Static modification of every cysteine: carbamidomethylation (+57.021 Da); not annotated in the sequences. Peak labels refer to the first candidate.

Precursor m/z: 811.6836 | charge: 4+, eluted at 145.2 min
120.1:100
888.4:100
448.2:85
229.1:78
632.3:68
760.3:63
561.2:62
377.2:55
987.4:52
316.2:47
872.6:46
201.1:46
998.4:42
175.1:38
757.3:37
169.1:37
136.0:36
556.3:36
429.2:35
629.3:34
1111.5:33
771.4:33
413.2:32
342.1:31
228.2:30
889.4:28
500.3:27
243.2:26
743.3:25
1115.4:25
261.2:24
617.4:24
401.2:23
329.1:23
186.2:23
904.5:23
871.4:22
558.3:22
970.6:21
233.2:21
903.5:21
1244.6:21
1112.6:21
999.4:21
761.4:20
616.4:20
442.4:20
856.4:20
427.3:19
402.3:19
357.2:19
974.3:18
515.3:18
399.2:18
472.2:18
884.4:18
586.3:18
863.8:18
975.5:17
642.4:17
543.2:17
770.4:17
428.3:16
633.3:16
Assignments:
175.1 → y1
377.2 → y3
448.2 → y4
561.2 → y5
632.3 → y6
760.3 → y7
888.4 → y8
987.4 → y9
558.3 → y10²⁺
1244.6 → y11
872.6 → y16²⁺
229.1 → b2
342.1 → b3
413.2 → b4
771.4 → b8
884.4 → b9
998.4 → b10
1111.5 → b11
543.2 → y5-H2O
871.4 → y8-NH3
201.1 → a2
856.4 → a9
743.3 → y7-NH3 or a8
120.1 → imm F
633.3 → y6 isotope
761.4 → y7 isotope
889.4 → y8 isotope
999.4 → b10 isotope
1112.6 → b11 isotope
Best candidate: VEIAGPGFINIFLEPAFLAEQVQQALASDR
Conf.: confident
Modified residues: none
Precursor error: +2.4 ppm
Explained intensity: 59%
Bond coverage: 18 of 29
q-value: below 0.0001
Order taken from the database: V1-E2, G5-F8, F12-E14, P15-A19, S28-D29

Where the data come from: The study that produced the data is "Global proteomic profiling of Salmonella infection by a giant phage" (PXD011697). The sample originates from Salmonella phage SPN3US. Sample details: material: cells; medium: M9CA medium with glucose. Digestion was done with trypsin. Analysis was carried out on Orbitrap Fusion Lumos. Fragments were measured at unit resolution, so match them within 0.5 m/z.